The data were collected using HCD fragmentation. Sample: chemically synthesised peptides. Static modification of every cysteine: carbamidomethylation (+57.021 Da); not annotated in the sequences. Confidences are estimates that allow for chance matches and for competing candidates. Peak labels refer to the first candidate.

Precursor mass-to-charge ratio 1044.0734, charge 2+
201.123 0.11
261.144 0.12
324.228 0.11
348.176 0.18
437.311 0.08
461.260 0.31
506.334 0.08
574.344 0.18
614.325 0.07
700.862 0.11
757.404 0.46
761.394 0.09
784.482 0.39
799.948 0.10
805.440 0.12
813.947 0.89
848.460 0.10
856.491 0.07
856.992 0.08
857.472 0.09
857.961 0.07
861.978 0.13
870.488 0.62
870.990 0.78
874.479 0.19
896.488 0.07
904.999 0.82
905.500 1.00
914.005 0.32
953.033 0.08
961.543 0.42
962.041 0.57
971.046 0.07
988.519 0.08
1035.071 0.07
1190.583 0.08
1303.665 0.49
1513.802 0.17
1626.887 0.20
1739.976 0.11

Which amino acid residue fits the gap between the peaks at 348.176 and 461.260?
A residue mass of 113.084, that of leucine or isoleucine (L/I), matches the observed gap of 113.084.

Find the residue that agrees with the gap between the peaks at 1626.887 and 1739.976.
The gap equals 113.089 and corresponds to leucine or isoleucine (L/I), which has a residue mass of 113.084.

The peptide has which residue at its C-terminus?
Residue: glutamate (E).

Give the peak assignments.
- y2, 261.144
- y3, 348.176
- y4, 461.260
- y5, 574.344
- y7, 784.482
- b6, 614.325
- b7, 761.394
- b8, 874.479
- b9, 988.519
- b11, 1190.583
- b12, 1303.665
- b13^2+, 700.862
- b14, 1513.802
- b14^2+, 757.404
- b15, 1626.887
- b15^2+, 813.947
- b16, 1739.976
- b16^2+, 870.488
- b17^2+, 914.005
- b15-NH3^2+, 805.440
- b16-NH3^2+, 861.978
- b17-H2O^2+, 904.999
- b18-H2O^2+, 961.543
- b18-NH3^2+, 962.041
- precursor-H2O^2+, 1035.071
- internal-IS, 201.123
- internal-LPI, 324.228
- internal-LPII, 437.311
- b16^2+ 13C, 870.990
- b17-H2O^2+ 13C, 905.500

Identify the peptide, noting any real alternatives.
* AIDRSAFINSDLPIIISIE | firm

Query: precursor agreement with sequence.
The computed m/z is 1044.0728; the error is therefore +0.6 ppm.

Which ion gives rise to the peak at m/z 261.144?
The signal at m/z 261.144 is annotated y2: the last 2 residues (IE), charge 1+.